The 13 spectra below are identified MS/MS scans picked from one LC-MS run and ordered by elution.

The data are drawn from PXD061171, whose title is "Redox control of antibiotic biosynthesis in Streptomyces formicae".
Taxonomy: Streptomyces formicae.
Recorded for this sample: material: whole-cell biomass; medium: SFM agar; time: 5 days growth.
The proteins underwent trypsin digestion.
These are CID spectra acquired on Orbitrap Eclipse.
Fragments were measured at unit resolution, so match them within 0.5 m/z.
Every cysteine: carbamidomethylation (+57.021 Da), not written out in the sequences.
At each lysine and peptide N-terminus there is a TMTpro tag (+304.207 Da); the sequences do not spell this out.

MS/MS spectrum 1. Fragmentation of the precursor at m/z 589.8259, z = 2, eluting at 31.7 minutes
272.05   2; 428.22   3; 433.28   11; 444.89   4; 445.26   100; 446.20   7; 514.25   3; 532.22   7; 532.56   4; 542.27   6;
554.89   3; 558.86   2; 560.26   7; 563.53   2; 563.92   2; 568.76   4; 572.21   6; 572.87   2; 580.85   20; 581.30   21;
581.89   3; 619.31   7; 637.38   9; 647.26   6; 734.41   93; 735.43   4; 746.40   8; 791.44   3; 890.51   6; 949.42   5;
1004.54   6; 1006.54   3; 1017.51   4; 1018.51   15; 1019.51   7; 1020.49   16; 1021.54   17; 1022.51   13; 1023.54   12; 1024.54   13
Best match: QVSDGVNR
Estimated confidence: firm
Other candidates: n/a
Fragment ions: 445.26 [y4], 560.26 [y5], 647.26 [y6], 746.40 [y7], 433.28 [b1], 532.22 [b2], 619.31 [b3], 734.41 [b4], 791.44 [b5], 890.51 [b6], 1004.54 [b7], 428.22 [y4-NH3], 542.27 [y5-H2O], 514.25 [b2-H2O], 580.85 [p-H2O++], 446.20 [y4 iso1], 735.43 [b4 iso1]

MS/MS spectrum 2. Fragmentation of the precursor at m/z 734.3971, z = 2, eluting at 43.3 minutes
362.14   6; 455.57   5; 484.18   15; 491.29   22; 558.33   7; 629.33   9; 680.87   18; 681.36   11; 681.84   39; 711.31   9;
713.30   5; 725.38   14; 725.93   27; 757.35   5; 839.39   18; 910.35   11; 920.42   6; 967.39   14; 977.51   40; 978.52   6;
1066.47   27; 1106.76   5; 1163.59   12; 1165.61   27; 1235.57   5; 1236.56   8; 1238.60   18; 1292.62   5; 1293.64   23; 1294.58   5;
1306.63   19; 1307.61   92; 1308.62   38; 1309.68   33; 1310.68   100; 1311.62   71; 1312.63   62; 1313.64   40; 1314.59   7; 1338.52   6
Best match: GEGYQAGVVQR
Estimated confidence: firm
Other candidates: n/a
Fragment ions: 558.33 [y5], 629.33 [y6], 757.35 [y7], 920.42 [y8], 977.51 [y9], 362.14 [b1], 491.29 [b2], 711.31 [b4], 839.39 [b5], 910.35 [b6], 967.39 [b7], 1066.47 [b8], 1165.61 [b9], 1293.64 [b10], 484.18 [y4-NH3], 725.38 [p-H2O++], 978.52 [y9 iso1], 1294.58 [b10 iso1]

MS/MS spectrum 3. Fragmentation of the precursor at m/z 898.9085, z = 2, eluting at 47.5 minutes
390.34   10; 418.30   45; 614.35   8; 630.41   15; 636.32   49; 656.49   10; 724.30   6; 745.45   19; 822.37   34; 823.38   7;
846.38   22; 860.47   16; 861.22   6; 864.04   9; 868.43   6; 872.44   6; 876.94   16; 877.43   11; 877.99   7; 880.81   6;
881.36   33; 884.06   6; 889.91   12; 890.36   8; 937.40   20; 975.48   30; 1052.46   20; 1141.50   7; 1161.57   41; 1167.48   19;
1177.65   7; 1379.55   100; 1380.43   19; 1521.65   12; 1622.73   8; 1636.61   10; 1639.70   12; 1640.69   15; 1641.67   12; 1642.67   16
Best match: LPDDDDADSSGETR
Estimated confidence: firm
Other candidates: n/a
Fragment ions: 636.32 [y6], 822.37 [y8], 937.40 [y9], 1052.46 [y10], 1167.48 [y11], 1379.55 [y13], 418.30 [b1], 630.41 [b3], 745.45 [b4], 860.47 [b5], 975.48 [b6], 1161.57 [b8], 1521.65 [b12], 1622.73 [b13], 390.34 [a1], 889.91 [p-H2O++], 823.38 [y8 iso1], 1380.43 [y13 iso1]

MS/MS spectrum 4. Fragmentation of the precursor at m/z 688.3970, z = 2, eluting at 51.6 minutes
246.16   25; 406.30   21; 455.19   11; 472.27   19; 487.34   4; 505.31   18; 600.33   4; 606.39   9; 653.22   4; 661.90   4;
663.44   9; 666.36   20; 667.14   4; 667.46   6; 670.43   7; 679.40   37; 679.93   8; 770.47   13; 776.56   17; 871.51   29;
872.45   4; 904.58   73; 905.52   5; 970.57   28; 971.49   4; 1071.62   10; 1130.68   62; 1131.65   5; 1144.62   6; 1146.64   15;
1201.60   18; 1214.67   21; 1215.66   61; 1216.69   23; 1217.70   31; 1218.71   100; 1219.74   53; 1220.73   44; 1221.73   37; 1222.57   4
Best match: TVTGLQPEAR
Estimated confidence: firm
Other candidates: n/a
Fragment ions: 246.16 [y2], 472.27 [y4], 600.33 [y5], 770.47 [y7], 871.51 [y8], 970.57 [y9], 406.30 [b1], 505.31 [b2], 606.39 [b3], 663.44 [b4], 776.56 [b5], 904.58 [b6], 1130.68 [b8], 1201.60 [b9], 455.19 [y4-NH3], 487.34 [b2-H2O], 679.40 [p-H2O++], 872.45 [y8 iso1], 905.52 [b6 iso1], 971.49 [y9 iso1], 1131.65 [b8 iso1]

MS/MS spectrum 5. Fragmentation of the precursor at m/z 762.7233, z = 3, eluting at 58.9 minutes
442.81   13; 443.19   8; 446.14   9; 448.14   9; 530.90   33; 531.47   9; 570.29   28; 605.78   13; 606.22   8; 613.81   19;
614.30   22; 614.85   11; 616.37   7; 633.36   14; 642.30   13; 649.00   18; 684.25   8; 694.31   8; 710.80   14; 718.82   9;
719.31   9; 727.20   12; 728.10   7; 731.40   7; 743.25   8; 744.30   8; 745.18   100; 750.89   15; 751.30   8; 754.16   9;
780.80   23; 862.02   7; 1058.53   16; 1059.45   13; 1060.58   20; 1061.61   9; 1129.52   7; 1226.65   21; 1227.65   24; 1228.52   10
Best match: AEQPTAGTPAPDDALVADSR
Estimated confidence: good
Other candidates: n/a
Fragment ions: 448.14 [y4], 731.40 [y7], 1058.53 [y10], 1129.52 [y11], 1226.65 [y12], 614.30 [y12++], 633.36 [b3], 1060.58 [b8], 530.90 [b8++], 642.30 [y6-H2O], 616.37 [b3-NH3], 1059.45 [y10 iso1], 1061.61 [b8 iso1]

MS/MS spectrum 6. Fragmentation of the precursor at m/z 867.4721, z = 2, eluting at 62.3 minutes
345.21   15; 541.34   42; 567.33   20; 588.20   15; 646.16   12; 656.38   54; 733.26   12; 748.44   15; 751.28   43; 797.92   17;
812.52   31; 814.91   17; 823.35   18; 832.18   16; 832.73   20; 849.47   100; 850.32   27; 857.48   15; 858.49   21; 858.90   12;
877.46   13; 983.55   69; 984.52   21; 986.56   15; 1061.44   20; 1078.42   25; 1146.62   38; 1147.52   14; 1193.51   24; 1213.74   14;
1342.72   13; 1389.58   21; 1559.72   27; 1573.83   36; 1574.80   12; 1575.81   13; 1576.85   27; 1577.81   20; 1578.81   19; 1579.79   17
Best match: SEQVEANALIAER
Estimated confidence: good
Other candidates: n/a
Fragment ions: 857.48 [y8], 986.56 [y9], 1213.74 [y11], 1342.72 [y12], 748.44 [b4], 877.46 [b5], 1559.72 [b12], 849.47 [a5], 858.49 [p-H2O++]

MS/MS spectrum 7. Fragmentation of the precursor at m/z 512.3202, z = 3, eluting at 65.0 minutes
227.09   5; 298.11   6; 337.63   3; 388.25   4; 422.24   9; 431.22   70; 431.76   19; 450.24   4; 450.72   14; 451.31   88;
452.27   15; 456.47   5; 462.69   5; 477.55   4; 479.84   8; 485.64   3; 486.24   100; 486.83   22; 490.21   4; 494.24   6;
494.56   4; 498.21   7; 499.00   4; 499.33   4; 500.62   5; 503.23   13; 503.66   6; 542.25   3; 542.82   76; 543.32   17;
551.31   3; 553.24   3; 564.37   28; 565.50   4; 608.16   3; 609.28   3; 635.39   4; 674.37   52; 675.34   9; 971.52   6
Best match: LQGAPEALK
Estimated confidence: firm
Other candidates: n/a
Fragment ions: 451.31 [y1], 564.37 [y2], 635.39 [y3], 431.22 [y5++], 674.37 [b4], 337.63 [b4++], 450.72 [b6++], 971.52 [b7], 486.24 [b7++], 542.82 [b8++], 422.24 [y5-H2O++], 452.27 [y1 iso1], 565.50 [y2 iso1], 675.34 [b4 iso1]

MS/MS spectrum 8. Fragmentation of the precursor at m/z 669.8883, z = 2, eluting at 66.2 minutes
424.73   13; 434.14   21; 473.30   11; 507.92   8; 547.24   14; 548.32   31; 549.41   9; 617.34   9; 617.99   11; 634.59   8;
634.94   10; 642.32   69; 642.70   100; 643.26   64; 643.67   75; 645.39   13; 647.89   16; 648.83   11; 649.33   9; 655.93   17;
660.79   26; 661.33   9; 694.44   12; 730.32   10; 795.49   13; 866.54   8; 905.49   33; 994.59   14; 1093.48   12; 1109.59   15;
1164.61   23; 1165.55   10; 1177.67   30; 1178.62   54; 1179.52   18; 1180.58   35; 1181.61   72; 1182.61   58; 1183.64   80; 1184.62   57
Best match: EFLTAQVAR
Estimated confidence: good
Other candidates: n/a
Fragment ions: 473.30 [y4], 645.39 [y6], 905.49 [y8], 434.14 [b1], 694.44 [b3], 795.49 [b4], 866.54 [b5], 994.59 [b6], 1093.48 [b7], 1164.61 [b8], 660.79 [p-H2O++], 1165.55 [b8 iso1]

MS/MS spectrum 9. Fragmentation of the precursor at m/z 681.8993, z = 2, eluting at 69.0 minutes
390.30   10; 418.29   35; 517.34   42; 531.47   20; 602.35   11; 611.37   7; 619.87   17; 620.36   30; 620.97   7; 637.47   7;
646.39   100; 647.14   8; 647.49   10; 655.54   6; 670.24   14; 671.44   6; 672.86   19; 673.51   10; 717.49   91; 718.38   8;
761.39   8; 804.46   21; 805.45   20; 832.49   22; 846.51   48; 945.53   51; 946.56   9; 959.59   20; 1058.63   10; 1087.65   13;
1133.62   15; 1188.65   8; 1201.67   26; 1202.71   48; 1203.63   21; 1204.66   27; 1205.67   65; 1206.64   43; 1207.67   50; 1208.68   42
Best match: LLADEIQTR
Estimated confidence: firm
Other candidates: n/a
Fragment ions: 517.34 [y4], 646.39 [y5], 761.39 [y6], 832.49 [y7], 945.53 [y8], 418.29 [b1], 531.47 [b2], 602.35 [b3], 717.49 [b4], 846.51 [b5], 959.59 [b6], 1087.65 [b7], 1188.65 [b8], 390.30 [a1], 672.86 [p-H2O++], 718.38 [b4 iso1], 946.56 [y8 iso1]

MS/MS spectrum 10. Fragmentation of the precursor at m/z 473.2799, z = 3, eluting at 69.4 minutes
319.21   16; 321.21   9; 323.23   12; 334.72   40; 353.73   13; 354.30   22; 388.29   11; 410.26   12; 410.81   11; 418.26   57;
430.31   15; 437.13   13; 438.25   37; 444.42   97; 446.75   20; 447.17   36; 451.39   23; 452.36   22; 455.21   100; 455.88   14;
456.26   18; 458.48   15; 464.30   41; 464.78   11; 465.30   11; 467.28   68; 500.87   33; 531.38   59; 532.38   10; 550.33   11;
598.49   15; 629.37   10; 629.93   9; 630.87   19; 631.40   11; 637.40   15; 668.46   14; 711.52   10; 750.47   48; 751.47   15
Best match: FAGGLHLVSGR
Estimated confidence: firm
Other candidates: n/a
Fragment ions: 319.21 [y3], 418.26 [y4], 531.38 [y5], 668.46 [y6], 334.72 [y6++], 637.40 [b4], 750.47 [b5], 444.42 [b6++], 500.87 [b7++], 550.33 [b8++], 467.28 [p-H2O+++], 532.38 [y5 iso1], 751.47 [b5 iso1]

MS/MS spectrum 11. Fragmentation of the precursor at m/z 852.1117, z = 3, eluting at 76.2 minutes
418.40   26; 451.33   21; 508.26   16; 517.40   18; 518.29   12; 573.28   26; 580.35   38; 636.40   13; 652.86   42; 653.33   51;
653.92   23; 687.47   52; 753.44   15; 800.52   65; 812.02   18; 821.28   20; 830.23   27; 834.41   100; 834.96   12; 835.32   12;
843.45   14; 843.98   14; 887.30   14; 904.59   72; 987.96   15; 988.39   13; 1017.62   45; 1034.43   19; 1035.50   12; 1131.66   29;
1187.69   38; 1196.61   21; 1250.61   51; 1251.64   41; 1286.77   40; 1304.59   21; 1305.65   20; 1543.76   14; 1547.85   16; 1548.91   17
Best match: DCLLEVSEPNDGELVEK
Estimated confidence: good
Other candidates: n/a
Fragment ions: 451.33 [y1], 1304.59 [y9], 653.33 [y9++], 1034.43 [b6], 1250.61 [b8], 580.35 [y2 or b2], 987.96 [b15++ or y15++], 1035.50 [b6 iso1], 1251.64 [b8 iso1], 1305.65 [y9 iso1]

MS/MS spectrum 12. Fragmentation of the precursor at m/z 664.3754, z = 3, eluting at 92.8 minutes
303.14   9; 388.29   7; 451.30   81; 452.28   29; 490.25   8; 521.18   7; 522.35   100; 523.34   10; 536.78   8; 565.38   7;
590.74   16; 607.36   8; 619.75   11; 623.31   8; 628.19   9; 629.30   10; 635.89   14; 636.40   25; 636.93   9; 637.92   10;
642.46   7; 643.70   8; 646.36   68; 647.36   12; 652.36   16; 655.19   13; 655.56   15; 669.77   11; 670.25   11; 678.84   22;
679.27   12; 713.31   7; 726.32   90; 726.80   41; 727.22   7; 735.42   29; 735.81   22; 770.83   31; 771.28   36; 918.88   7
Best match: NFISNVEM[Oxidation]TLAK
Estimated confidence: good
Other candidates: n/a
Fragment ions: 451.30 [y1], 522.35 [y2], 713.31 [y10++], 490.25 [b6++], 628.19 [b8++], 678.84 [b9++], 735.42 [b10++], 771.28 [b11++], 726.32 [b10-H2O++], 452.28 [y1 iso1], 523.34 [y2 iso1]

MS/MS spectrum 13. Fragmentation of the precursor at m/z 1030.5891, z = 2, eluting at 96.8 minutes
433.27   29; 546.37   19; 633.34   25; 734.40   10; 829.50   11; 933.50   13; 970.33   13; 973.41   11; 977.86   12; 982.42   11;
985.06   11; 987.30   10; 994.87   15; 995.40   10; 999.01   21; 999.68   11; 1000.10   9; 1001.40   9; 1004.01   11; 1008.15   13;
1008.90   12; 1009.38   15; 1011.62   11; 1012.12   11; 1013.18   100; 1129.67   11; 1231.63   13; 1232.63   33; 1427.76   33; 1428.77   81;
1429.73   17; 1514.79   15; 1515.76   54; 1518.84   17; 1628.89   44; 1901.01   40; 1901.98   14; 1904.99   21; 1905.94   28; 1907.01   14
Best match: QLSPVGLEFIESAPLR
Estimated confidence: good
Other candidates: n/a
Fragment ions: 1231.63 [y11], 1427.76 [y13], 1514.79 [y14], 433.27 [b1], 546.37 [b2], 633.34 [b3], 829.50 [b5], 999.68 [b7], 982.42 [b7-NH3]